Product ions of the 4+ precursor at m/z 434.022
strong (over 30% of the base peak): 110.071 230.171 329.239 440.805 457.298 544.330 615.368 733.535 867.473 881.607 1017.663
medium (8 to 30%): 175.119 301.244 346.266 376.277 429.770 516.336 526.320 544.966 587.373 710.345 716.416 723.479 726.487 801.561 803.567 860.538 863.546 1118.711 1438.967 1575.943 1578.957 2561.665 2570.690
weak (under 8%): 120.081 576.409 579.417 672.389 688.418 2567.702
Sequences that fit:
  [TMT6plex]-VQSATHFK[TMT6plex]K[TMT6plex] - very high
Modified residues: a TMT 6/10/11-plex tag on the N-terminus, a TMT 6/10/11-plex tag on K8 and a TMT 6/10/11-plex tag on K9
Molecular formula: C71[13C]12H136N17[15N]3O19
Monoisotopic mass: 1732.0604 Da
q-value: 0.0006
Precursor neutral mass: 1732.059 Da
Stretches of unproven order: none
Marked peaks: y1 (376.277), y2 (733.535), y3^2 (440.805), y4 (1017.663), y5 (1118.711), b1 (329.239), b2 (457.298), b3 (544.330), b4 (615.368), b5 (716.416), b3-18 (526.320), a1 (301.244), a3 (516.336), a4 (587.373), a5 (688.418), precursor-17^4 (429.770), Imm-H (110.071), Imm-F (120.081), intact tag (230.171)

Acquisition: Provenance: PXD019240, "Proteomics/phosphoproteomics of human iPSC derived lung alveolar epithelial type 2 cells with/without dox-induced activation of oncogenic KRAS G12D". The sample is from Homo sapiens. Experimental condition: strain: iPSC line with NKX2-1 GFP and SFTPC tdTomato reporters; material: iPSC-derived alveolar epithelial type 2 cells; genotype: doxycycline-inducible KRAS G12D in AAVS1; extract: whole proteome; tmt mix: doxycycline vs vehicle. The protein sample was treated with trypsin for digestion. Instrument used: Q Exactive HF-X. Note that fragments of known charge are reported as if singly charged.